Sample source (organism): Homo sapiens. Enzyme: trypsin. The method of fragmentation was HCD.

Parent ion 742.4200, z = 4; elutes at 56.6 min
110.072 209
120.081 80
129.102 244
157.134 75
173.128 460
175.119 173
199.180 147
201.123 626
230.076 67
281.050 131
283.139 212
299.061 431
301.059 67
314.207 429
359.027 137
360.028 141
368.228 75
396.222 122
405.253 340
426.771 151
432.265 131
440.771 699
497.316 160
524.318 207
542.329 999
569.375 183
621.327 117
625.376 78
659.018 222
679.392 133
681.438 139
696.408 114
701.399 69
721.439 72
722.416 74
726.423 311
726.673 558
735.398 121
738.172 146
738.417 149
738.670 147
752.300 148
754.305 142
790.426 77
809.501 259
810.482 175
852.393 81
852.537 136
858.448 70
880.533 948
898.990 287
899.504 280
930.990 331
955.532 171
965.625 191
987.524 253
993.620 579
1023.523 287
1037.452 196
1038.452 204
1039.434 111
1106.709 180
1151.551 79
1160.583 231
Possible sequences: {"LAVRLGAQALLGAAKM(ox)LLHSEQHPGQLK": "highly likely"}
Mods: oxidation on M16
Calculated mass: 2965.6648 Da
Error: -4.7 ppm
Intensity explained: 60%
Source protein: Pyrroline-5-carboxylate reductase 1, mitochondrial (PYCR1, P32322)
Location: 201-228
Stretches of unproven order: L1-A7, G12-L18, S20-Q22, P24-K28
Labelled peaks: imm H = 110.072, y(1)-H2O = 129.102, a(2) = 157.134, PGQ internal = 283.139, PGQL internal = 396.222, b(8)++ = 405.253, b(9)-NH3++ = 432.265, b(9)++ = 440.771, b(10)++ = 497.316, y(5) = 542.329, y(6) = 679.392, b(7) = 681.438, p-CH4SO++++ = 726.423, p-CH4SO++++ isotope = 726.673, p-NH3++++ = 738.172, p-NH3++++ isotope = 738.417, p-NH3++++ 2nd isotope = 738.670, y(7)-NH3 = 790.426, b(8) = 809.501, a(9) = 852.537, y(15)-NH3++ = 858.448, b(9) = 880.533, y(17)-CH4SO++ = 898.990, y(17)++ = 930.990, y(18)-CH4SO++ = 955.532, a(10) = 965.625, y(18)++ = 987.524, b(10) = 993.620, y(9) = 1023.523, b(11) = 1106.709, y(10) = 1160.583